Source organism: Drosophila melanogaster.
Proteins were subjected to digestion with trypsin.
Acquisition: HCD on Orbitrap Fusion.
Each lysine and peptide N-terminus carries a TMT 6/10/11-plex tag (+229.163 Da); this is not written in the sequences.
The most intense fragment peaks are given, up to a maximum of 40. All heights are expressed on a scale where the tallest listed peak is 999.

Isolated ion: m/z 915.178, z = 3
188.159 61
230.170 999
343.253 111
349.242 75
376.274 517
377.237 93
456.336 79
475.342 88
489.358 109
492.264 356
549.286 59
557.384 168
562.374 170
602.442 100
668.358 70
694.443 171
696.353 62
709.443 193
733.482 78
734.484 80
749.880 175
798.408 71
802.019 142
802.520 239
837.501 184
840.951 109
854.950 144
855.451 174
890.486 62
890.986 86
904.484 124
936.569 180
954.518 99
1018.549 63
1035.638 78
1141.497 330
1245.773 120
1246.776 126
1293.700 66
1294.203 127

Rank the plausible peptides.
FDGFSNEDKPLVVQFSVK (confidence 0.99)

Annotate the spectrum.
whole tag at 230.170, y(1) at 376.274, b(2) at 492.264, b(8) at 1141.497, y(10) 2+ 13C at 802.520, y(4) at 709.443, y(5) at 837.501, y(6) at 936.569, b(9) 2+ at 749.880, b(11) 2+ 13C at 855.451, y(3) at 562.374, b(11) 2+ at 854.950, y(10) 2+ at 802.019, y(9) 13C at 1246.776, b(12) 2+ at 904.484, y(9) at 1245.773, b(1) at 377.237, y(2) at 475.342, y(7) at 1035.638, a(1) at 349.242, b(10) 2+ at 798.408, a(4) at 668.358, b(4) at 696.353, b(3) at 549.286
Probable second peptide in the scan: IITHPNFNGNTLDNDIMLIK [z=3] - b(2) at 456.336, y(2) at 489.358, b(3) at 557.384, y(3) at 602.442, b(4) at 694.443, y(4) at 733.482